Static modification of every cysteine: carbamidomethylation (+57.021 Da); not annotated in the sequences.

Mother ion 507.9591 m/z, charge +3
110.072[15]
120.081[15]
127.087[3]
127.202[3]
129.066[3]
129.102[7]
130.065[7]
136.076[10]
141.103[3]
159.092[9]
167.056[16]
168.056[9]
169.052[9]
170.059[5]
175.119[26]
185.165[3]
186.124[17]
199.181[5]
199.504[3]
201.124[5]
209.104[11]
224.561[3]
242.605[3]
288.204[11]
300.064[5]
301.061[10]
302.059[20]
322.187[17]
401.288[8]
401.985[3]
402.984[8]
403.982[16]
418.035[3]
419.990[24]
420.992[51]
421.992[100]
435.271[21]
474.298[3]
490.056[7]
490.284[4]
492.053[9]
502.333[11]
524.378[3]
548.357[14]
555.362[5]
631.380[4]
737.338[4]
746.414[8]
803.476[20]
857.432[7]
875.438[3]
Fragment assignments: 175.119: y1; 288.204: y2; 401.288: y3; 502.333: y4; 631.380: y5; 209.104: b2; 322.187: b3; 435.271: b4; 548.357: b5; 857.432: y7-H2O; 110.072: imm H
Candidate: AHILIVEDETIIR (0.99)
Precursor error: -0.5 ppm; Intensity explained: 25%; Backbone bonds with an ion: 9 of 12; Precursor neutral mass: 1520.855 Da; Order not fixed by the main ion series: A1-H2, V6-D8

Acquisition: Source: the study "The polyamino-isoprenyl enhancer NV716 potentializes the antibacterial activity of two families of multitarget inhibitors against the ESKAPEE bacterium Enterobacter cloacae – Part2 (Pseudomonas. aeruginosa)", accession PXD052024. The sample was obtained from Pseudomonas aeruginosa BWHPSA046. Experimental condition: strain: PAO1; material: total cell lysate; extract: streptavidin enrichment of desthiobiotin-clicked proteins. Proteolysis was carried out with trypsin. Spectra were acquired on Q Exactive Plus. Processing: isotope clusters collapsed and converted to charge 1; other peaks left as measured.